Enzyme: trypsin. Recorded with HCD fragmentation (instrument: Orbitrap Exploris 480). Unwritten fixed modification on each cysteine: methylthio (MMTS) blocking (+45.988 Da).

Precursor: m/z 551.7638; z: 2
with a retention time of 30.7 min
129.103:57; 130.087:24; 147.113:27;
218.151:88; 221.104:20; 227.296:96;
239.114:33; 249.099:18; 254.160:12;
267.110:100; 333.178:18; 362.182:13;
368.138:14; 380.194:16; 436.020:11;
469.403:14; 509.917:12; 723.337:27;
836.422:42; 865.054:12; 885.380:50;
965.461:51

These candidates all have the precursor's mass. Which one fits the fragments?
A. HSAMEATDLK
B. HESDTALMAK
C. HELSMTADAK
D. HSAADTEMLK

C

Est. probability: 0.99
Ion assignments:
129.103  y1-H2O
130.087  y1-NH3
147.113  y1
218.151  y2
239.114  a2
249.099  b2-H2O
267.110  b2
333.178  y3
362.182  b3-H2O
380.194  b3
723.337  y7
836.422  y8
885.380  b8
965.461  y9